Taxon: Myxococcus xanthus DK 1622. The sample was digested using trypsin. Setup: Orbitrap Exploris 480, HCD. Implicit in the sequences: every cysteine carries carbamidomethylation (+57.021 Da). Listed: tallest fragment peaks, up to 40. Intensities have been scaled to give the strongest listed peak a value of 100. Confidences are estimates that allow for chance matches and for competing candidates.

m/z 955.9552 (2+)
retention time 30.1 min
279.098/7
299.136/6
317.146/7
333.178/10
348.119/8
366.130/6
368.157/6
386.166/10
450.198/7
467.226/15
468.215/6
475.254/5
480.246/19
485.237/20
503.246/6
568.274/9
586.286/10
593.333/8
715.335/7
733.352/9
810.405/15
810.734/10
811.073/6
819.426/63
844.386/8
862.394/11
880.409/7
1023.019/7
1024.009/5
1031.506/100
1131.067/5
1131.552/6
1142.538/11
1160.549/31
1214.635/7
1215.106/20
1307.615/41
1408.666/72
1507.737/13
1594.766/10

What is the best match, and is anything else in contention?
* GTGTSVTFEPDPEIFGEK [almost certain, 99%]

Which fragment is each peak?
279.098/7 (n/a)
299.136/6 (b4-H2O+)
317.146/7 (b4+)
333.178/10 (y3+)
348.119/8 (n/a)
366.130/6 (n/a)
368.157/6 (n/a)
386.166/10 (b5-H2O+)
450.198/7 (n/a)
467.226/15 (n/a)
468.215/6 (n/a)
475.254/5 (a6+)
480.246/19 (y4+)
485.237/20 (b6-H2O+)
503.246/6 (b6+)
568.274/9 (n/a)
586.286/10 (b7-H2O+)
593.333/8 (y5+)
715.335/7 (n/a)
733.352/9 (b8-H2O+)
810.405/15 (n/a)
810.734/10 (n/a)
811.073/6 (n/a)
819.426/63 (y7+)
844.386/8 (n/a)
862.394/11 (b9-H2O+)
880.409/7 (b9+)
1023.019/7 (n/a)
1024.009/5 (n/a)
1031.506/100 (y9+)
1131.067/5 (n/a)
1131.552/6 (n/a)
1142.538/11 (y10-H2O+)
1160.549/31 (y10+)
1214.635/7 (n/a)
1215.106/20 (n/a)
1307.615/41 (y11+)
1408.666/72 (y12+)
1507.737/13 (y13+)
1594.766/10 (y14+)

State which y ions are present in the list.
y3, y4, y5, y7, y9, y10, y11, y12, y13 and y14.

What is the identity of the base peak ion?
It is y9+ at m/z 1031.506: the last 9 residues (PDPEIFGEK), charge 1+.

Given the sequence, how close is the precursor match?
We calculate m/z 955.9545, so the error is +0.7 ppm.

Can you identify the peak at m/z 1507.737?
Identity of m/z 1507.737: y13+ - the last 13 residues (VTFEPDPEIFGEK), charge 1+.